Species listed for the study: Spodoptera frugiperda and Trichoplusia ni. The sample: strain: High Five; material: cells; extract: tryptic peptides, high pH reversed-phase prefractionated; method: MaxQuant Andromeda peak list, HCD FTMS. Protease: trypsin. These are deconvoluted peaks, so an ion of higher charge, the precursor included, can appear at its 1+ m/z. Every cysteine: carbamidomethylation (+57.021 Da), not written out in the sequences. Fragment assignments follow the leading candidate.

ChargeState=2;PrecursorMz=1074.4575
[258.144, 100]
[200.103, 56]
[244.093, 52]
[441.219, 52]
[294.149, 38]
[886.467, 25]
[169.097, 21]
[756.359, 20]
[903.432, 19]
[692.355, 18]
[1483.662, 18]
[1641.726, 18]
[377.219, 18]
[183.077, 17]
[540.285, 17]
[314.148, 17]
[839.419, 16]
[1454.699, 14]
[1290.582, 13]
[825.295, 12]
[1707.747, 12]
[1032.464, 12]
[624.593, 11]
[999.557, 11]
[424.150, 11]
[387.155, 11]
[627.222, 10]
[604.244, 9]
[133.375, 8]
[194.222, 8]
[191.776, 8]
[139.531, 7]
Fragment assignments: y2 +M(+15.99)K at 294.149; y3 +F at 441.219; y4 +V at 540.285; y6 +SE at 756.359; y7 +F at 903.432; y8 +E at 1032.464; b2 +AQ at 200.103; b3 +N at 314.148; y3-CH4SO at 377.219; y12-CH4SO at 1483.662; y14-CH4SO at 1641.726; b2-NH3 at 183.077; internal EEQ at 387.155
Best match: AQNESAEEEQEFSEVFM(+15.99)K (prob. 90%)
Chemical formula: C90H134N22O37S
Calculated monoisotopic mass: 2146.9001 Da
Precursor error: +0.2 ppm
Share of listed intensity explained: 46%
Cleavages seen: 8 of 17
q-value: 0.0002
Protein: DNA-directed RNA polymerase II subunit RPB4 (LOC118268732, A0A2H1UZV5)
Protein's organism: Spodoptera frugiperda
Order not shown by the fragments: A1-Q2, E4-Q10, S13-E14, M17-K18